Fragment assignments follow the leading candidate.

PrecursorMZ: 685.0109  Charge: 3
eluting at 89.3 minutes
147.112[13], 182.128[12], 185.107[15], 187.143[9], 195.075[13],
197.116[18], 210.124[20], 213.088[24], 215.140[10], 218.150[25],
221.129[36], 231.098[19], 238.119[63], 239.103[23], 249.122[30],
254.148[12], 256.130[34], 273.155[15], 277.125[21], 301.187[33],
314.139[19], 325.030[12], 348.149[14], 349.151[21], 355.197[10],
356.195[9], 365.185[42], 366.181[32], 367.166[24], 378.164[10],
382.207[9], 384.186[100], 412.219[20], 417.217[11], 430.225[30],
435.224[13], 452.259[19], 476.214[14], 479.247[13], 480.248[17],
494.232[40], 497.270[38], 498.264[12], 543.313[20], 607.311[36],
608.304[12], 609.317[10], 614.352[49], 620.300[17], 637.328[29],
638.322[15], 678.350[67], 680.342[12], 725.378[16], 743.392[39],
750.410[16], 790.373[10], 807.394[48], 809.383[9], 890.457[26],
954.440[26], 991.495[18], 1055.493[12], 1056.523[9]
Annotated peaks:
147.112  y1
218.150  y2
365.185  y3
494.232  y4
607.311  y5
678.350  y6
807.394  y7
1055.493  y9
256.130  b2
384.186  b3
497.270  b4
301.187  y3-CH4SO
476.214  y4-H2O
543.313  y5-CH4SO
614.352  y6-CH4SO
743.392  y7-CH4SO
790.373  y7-NH3
890.457  y16-H2O^2
238.119  b2-H2O
239.103  b2-NH3
366.181  b3-H2O
367.166  b3-NH3
480.248  b4-NH3
637.328  b6-H2O
638.322  b6-NH3
750.410  b7-H2O
356.195  a3
187.143  internal TL-CO
213.088  internal TE-H2O
215.140  internal TL
221.129  internal TF-CO
231.098  internal TE
249.122  internal TF
378.164  internal ETF
Best hit: (ac)-VNQIGTLTETFEAIEM(ox)AK (highly likely, 85%)
Modified residues: acetylation on the N-terminus and oxidation on M16 | Elemental formula: C89H145N21O32S | Precursor mass error: +1.1 ppm | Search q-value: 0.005 | Protein: Enolase (eno, Q97QS2) | Position in protein: 344-361 | Observed mass: 2052.011 Da

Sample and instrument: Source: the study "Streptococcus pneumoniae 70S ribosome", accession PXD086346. Derived from Streptococcus pneumoniae TIGR4. Sample details: strain: TIGR4; material: purified 70S ribosome; extract: in-gel trypsin digest, three gel slices. Digestion enzyme: trypsin. For these measurements the instrument was Q Exactive HF.